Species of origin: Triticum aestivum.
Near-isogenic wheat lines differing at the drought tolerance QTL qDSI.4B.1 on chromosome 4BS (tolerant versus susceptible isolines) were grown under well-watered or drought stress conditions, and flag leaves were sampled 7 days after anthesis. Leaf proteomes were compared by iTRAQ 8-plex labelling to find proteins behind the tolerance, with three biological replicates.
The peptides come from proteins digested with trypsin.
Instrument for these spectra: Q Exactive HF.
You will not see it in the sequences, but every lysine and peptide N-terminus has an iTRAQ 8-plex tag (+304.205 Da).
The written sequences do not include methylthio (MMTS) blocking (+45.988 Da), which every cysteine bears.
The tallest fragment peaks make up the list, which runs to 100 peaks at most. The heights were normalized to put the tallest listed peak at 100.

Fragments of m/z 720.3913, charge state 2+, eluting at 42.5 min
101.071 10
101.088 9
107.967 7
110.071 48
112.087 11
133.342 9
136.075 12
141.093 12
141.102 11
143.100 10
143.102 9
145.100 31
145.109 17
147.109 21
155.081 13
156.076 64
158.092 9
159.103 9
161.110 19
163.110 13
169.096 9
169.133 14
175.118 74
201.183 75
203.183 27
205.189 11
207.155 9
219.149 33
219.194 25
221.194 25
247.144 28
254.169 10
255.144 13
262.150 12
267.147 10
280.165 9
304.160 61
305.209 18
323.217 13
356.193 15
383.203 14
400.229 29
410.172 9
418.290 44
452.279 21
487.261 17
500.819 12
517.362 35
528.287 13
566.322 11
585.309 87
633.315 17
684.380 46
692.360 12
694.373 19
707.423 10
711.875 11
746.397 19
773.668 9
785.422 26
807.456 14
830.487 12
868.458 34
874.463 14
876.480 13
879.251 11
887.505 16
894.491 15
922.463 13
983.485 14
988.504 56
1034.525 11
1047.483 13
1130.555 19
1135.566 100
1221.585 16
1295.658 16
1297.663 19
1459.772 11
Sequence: FNQLSIEER
Assignment confidence: firm
Alternatives: none
Elemental formula: C56[13C]7H102N17[15N]O20
Monoisotopic mass: 1438.7723 Da
Precursor mass error: -2.9 ppm
Matched intensity: 25%
Cleavages seen: 7 of 8
Measured neutral mass: 1438.768 Da
Marked peaks: imm. Q = 101.071 | imm. R-NH3 = 112.087 | y1-NH3 = 158.092 | y1 = 175.118 | y2 = 304.160 | tag ion = 305.209 | int NQL = 356.193 | b1 = 452.279 | y4-H2O = 528.287 | b2 = 566.322 | y5 = 633.315 | b3 = 694.373 | parent-NH3^2 = 711.875 | y6 = 746.397 | b4 = 807.456 | y7 = 874.463 | b5-H2O = 876.480 | b5 = 894.491 | y8 = 988.504